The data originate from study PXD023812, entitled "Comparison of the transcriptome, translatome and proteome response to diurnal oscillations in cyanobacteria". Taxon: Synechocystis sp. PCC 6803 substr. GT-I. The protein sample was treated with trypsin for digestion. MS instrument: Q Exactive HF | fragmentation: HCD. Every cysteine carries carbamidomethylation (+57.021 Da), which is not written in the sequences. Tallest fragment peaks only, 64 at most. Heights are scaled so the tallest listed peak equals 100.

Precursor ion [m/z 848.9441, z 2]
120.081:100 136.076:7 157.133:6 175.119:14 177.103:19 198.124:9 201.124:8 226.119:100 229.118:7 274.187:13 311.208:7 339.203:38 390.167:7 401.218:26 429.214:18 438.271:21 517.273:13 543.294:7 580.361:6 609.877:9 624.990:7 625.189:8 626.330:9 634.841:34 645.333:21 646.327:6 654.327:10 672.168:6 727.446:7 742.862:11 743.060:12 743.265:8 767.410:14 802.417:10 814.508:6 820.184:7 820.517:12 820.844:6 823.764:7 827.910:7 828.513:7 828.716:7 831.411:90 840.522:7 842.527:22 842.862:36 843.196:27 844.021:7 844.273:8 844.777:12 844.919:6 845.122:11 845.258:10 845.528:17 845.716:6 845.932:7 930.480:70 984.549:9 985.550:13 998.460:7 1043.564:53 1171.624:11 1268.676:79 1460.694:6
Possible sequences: {"(-17.03)-QLGFPQIVWQNEVR": 0.99}
Chemical formula: C79H117N21O21; Bond coverage: 9 of 13; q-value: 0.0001; Species: Synechocystis sp.; Neutral mass: 1695.874 Da; Stretches of unproven order: Q1-F4, N11-E12
Peak assignments:
120.081,imm F
175.119,y1
198.124,int PQ-CO
201.124,int EV-CO
226.119,int PQ
229.118,int EV
274.187,y2
339.203,int PQI
401.218,a4
429.214,b4
438.271,int PQIV
517.273,y4
626.330,y10-NH3^2
634.841,y10^2
645.333,y5
654.327,b6
767.410,b7
831.411,y6
930.480,y7
1043.564,y8
1171.624,y9
1268.676,y10